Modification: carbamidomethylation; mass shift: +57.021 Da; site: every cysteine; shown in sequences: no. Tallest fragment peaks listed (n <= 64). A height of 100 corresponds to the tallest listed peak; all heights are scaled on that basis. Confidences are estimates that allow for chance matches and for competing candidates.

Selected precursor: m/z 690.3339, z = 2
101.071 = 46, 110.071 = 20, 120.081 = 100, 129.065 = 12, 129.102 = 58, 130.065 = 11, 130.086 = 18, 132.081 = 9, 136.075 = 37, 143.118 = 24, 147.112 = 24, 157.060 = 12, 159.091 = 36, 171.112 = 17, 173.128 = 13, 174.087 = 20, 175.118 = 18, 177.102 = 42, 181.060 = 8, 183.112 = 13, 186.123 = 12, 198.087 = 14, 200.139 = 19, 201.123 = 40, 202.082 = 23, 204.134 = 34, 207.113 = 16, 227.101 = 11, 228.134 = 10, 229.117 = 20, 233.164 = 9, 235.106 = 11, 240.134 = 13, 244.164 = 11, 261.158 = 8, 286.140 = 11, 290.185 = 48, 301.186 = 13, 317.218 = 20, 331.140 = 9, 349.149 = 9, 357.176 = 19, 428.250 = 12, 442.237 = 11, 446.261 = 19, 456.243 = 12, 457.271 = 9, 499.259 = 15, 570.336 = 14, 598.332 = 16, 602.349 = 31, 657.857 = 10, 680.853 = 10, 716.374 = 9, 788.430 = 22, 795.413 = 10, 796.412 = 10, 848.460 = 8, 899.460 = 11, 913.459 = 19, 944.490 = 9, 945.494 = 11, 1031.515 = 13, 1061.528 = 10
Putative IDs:
#1 NSFDQWGVELGK (very strong, 99%)
Mods: none
Chemical formula: C62H90N16O20
Mass error: +1.1 ppm
Matched intensity: 44%
Source protein: Glucose-6-phosphate isomerase (GPI, P06744)
Protein positions: 508-519
Taxon: Homo sapiens
Neutral mass: 1378.653 Da
Peptide ends: one end was not made by the enzyme
Matched peaks:
  147.112 y1
  204.134 y2
  317.218 y3
  446.261 y4
  602.349 y6
  788.430 y7
  1031.515 y9
  202.082 b2
  349.149 b3
  129.102 y1-H2O
  130.086 y1-NH3
  186.123 y2-H2O
  428.250 y4-H2O
  899.460 y8-NH3
  331.140 b3-H2O
  174.087 a2
  286.140 GVE internal
  101.071 Imm-Q
  120.081 Imm-F
  159.091 Imm-W

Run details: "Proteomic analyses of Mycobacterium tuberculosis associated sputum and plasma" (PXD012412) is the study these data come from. The study's record names Mycobacterium tuberculosis and Homo sapiens. Recorded for this sample: extract: FASP tryptic digest. Proteins were digested with trypsin. MS2 spectra: HCD, acquired on Q Exactive.